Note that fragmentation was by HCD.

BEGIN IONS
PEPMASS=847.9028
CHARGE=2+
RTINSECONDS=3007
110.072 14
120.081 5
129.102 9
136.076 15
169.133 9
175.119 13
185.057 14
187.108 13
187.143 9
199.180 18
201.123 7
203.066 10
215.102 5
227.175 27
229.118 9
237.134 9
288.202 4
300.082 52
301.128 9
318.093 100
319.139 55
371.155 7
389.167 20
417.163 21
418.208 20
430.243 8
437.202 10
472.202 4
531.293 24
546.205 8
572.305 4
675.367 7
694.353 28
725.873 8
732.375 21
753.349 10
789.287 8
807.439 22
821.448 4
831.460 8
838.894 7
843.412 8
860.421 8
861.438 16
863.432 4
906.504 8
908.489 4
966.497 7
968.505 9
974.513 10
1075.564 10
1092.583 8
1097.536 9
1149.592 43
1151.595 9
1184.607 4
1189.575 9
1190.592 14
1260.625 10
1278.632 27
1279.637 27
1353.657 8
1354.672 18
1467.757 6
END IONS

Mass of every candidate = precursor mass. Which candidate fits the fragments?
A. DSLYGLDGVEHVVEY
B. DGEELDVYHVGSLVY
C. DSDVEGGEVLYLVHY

The peptide is DSDVEGGEVLYLVHY (C).

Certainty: high, 99%
Annotation:
b3	318.09
y2	319.14
b3-H2O	300.08
y10	1149.59
y5	694.35
y11+i	1279.64
y11	1278.63
y4	531.29
y6	807.44
b4	417.16
y3	418.21
a4	389.17
imm(Y)	136.08
imm(H)	110.07
b2-H2O	185.06
int(DV-CO)	187.11
y11-H2O	1260.63
b2	203.07
int(VE)	229.12
int(VH)	237.13
y2-H2O	301.13
y7	906.50
b5	546.21
b8	789.29
y9	1092.58
int(VE-CO)	201.12
precursor-H2O(2+)	838.89
int(DV)	215.10